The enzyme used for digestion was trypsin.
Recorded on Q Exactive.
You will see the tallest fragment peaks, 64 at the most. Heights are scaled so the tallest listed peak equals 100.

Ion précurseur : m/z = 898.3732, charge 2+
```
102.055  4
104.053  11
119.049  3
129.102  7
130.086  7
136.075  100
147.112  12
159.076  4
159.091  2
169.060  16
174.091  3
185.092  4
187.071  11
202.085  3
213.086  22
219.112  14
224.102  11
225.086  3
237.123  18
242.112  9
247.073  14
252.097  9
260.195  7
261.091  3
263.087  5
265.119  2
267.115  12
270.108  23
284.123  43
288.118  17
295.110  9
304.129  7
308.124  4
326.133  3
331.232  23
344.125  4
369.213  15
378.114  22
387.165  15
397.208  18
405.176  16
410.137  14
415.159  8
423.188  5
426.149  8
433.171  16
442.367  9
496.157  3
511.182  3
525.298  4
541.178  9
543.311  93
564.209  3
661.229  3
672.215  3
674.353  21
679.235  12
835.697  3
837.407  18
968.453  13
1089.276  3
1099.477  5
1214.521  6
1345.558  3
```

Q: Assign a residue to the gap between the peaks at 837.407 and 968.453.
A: That is a gap of 131.046, so it matches methionine (M) (residue mass 131.040).

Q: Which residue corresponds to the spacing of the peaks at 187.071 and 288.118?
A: The step is 101.047; threonine (T) has residue mass 101.048 and matches it.

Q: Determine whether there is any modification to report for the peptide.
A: No reportable modification.

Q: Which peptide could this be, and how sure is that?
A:
  EGTYMDMMYMPDALK - 99%

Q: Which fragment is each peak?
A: 136.075 is imm. Y | 543.311 is y5 | 284.123 is internal PDA | 270.108 is b3-H2O | 331.232 is y3 | 213.086 is internal PD | 378.114 is internal MDM | 674.353 is y6 | 237.123 is internal TY-CO | 397.208 is internal PDAL | 837.407 is y7 | 288.118 is b3 | 169.060 is b2-H2O | 433.171 is b4-H2O | 410.137 is internal YMD | 247.073 is internal MD | 968.453 is y8 | 679.235 is b6-H2O | 267.115 is internal YM-CO | 147.112 is y1 | 104.053 is imm. M | 187.071 is b2 | 541.178 is internal YMDM | 295.110 is internal YM | 415.159 is internal MPDA | 426.149 is internal MMY | 130.086 is y1-NH3 | 129.102 is y1-H2O | 260.195 is y2 | 1214.521 is y10 | 263.087 is internal MM | 525.298 is y5-H2O | 102.055 is a1 | 185.092 is internal PD-CO | 159.076 is a2 | 344.125 is internal MPD | 1345.558 is y11 | 511.182 is internal TYMD | 564.209 is b5-H2O | 265.119 is internal TY

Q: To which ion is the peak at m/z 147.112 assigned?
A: m/z 147.112 = y1; the last residue (K), charge 1+.